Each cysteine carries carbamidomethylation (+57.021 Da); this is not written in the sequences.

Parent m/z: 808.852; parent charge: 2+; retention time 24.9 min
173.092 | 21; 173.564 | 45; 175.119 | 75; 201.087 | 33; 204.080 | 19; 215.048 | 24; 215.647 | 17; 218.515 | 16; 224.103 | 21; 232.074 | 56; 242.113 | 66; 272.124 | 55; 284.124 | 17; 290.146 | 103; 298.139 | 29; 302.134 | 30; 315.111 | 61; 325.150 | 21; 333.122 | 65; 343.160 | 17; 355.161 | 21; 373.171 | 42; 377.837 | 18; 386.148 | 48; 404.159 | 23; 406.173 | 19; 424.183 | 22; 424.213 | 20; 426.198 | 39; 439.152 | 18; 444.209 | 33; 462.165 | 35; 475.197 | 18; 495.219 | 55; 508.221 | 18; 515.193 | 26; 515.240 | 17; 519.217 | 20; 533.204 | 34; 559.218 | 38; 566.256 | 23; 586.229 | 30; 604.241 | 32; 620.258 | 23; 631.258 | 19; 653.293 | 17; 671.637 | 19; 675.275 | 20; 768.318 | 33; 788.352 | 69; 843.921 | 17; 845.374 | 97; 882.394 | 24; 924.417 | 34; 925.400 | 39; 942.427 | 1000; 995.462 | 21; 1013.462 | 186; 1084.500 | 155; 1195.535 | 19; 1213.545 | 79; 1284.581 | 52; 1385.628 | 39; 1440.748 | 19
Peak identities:
- 173.092: internal TA
- 175.119: y1
- 201.087: internal AE
- 204.080: a2
- 232.074: b2
- 272.124: internal AEA
- 284.124: internal TAE-H2O
- 290.146: y2
- 302.134: internal TAE
- 315.111: b3-H2O
- 333.122: b3
- 343.160: internal AEAA
- 373.171: internal TAEA
- 386.148: b4-H2O
- 404.159: b4
- 462.165: internal CTAE
- 515.193: b5-H2O
- 519.217: y4
- 533.204: b5
- 586.229: b6-H2O
- 604.241: b6
- 620.258: y5
- 675.275: b7
- 788.352: y7
- 845.374: y8
- 924.417: y9-H2O
- 925.400: y9-NH3
- 942.427: y9
- 995.462: y10-H2O
- 1013.462: y10
- 1084.500: y11
- 1195.535: y12-H2O
- 1213.545: y12
- 1284.581: y13
- 1385.628: y14
Hits: {"ACTAEAAPGPATNDDR": "99%"}
Matched intensity: 78%
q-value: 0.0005
Measured neutral mass: 1615.689 Da

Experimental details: Proteolytic enzyme: trypsin. Tandem mass spectra were obtained on Orbitrap Fusion.